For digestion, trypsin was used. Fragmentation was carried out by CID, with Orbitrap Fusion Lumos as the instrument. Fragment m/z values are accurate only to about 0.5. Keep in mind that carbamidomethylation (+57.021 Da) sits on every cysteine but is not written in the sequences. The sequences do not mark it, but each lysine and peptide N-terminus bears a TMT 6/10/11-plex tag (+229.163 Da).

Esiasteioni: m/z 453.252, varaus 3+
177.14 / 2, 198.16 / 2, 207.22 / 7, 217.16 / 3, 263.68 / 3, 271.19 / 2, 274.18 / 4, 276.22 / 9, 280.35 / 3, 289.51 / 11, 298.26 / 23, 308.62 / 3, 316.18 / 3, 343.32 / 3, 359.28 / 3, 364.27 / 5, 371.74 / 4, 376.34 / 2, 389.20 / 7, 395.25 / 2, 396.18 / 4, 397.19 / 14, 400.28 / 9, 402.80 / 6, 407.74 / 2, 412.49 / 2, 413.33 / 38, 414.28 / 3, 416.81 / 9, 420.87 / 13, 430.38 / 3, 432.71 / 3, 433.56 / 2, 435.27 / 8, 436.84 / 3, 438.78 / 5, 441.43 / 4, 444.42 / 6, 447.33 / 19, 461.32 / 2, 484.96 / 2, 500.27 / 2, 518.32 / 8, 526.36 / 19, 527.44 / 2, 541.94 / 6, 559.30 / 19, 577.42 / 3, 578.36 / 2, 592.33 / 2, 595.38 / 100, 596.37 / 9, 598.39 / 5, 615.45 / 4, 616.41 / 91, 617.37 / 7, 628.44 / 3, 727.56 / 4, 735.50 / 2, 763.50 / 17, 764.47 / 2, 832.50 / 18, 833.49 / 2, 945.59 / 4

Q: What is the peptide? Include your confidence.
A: LSEGFS[Dehydrated]IHTR
Match probability: 90%
Competing matches: none

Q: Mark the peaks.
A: 595.38 y(5), 616.41 b(4), 413.33 y(3), 298.26 y(5)++, 559.30 b(3), 447.33 p-H2O+++, 526.36 y(4), 832.50 b(6), 763.50 b(5), 276.22 y(2), 400.28 y(7)++, 596.37 y(5) isotope, 416.81 b(6)++, 617.37 b(4) isotope, 541.94 b(8)++, 598.39 b(4)-H2O, 945.59 b(7), 371.74 y(6)++, 263.68 y(4)++, 343.32 b(1), 414.28 y(3) isotope, 430.38 b(2), 577.42 y(5)-H2O, 407.74 b(6)-H2O++, 527.44 y(4) isotope, 764.47 b(5) isotope, 833.49 b(6) isotope

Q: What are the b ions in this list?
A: b1, b2, b3, b4, b5, b6, b7 and b8.

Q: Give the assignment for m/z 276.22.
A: Peak m/z 276.22 -> y(2): the last 2 residues (TR), charge 1+.

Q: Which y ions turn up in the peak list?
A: y2, y3, y4, y5, y6 and y7.

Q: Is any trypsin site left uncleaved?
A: No site was missed.